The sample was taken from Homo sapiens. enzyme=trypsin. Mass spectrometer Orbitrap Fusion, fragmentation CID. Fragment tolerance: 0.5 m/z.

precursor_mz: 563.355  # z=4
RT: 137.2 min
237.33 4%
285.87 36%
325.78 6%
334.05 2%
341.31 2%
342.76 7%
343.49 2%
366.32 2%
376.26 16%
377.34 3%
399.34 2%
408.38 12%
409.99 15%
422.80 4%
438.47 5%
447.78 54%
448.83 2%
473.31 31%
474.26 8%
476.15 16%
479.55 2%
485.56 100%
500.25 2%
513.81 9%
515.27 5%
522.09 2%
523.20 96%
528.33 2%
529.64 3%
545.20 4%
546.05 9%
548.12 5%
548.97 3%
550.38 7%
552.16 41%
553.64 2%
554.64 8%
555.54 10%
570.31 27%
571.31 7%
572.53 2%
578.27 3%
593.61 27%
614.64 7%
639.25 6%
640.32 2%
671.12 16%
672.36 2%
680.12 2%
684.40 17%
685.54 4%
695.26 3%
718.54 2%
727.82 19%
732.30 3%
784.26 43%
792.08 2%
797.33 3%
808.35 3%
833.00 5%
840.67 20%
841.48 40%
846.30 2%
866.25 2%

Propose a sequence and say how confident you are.
[+229.1629]-LK[+229.1629]DFHQLLLNPPK[+229.1629] - firm, 99%

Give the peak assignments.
{"376.26": "y1", "473.31": "y2", "570.31": "y3", "285.87": "y3^2", "684.40": "y4", "408.38": "b3^2", "409.99": "b6^3", "671.12": "b7^2", "447.78": "b7^3", "727.82": "b8^2", "485.56": "b8^3", "784.26": "b9^2", "523.20": "b9^3", "841.48": "b10^2", "593.61": "b11^3", "377.34": "y1 13C", "474.26": "y2 13C", "571.31": "y3 13C", "685.54": "y4 13C"}